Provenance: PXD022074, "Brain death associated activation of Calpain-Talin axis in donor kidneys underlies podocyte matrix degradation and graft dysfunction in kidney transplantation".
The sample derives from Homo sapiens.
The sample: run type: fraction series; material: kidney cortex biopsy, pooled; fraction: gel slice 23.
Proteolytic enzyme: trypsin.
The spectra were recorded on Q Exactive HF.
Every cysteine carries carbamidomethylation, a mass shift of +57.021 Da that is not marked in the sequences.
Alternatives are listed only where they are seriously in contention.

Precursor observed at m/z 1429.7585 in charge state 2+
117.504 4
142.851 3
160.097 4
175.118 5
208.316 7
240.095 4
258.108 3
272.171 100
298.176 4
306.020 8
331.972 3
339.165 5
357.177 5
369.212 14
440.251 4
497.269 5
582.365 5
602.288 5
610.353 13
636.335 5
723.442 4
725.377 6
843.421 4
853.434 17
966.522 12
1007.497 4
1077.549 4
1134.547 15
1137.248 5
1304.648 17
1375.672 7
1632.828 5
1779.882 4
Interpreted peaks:
175.118 y1
272.171 y2
602.288 y5
843.421 y7
1077.549 y9
1134.547 y10
1304.648 y12
1375.672 y13
1632.828 y16
1779.882 y17
258.108 b3
357.177 b4
725.377 b8
853.434 b10
966.522 b11
240.095 b3-H2O
339.165 b4-H2O
636.335 b7-H2O
298.176 int(PSL)
369.212 int(PSLA)
440.251 int(PSLAA)
497.269 int(PSLAAG)
What it could be:
1. [Acetyl]-AGSVPSLAAGLLFGSLAGLGAYQLSQDPR: good
Formula: C128H204N34O40 | Calculated monoisotopic mass: 2857.4974 Da | Bonds covered: 15 of 28 | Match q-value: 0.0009 | Precursor neutral mass: 2857.502 Da | Stretches of unproven order: A1-S3, P5-A8, A9-G10, G14-L16, G18-L19, A21-Y22, Q23-L24, S25-D27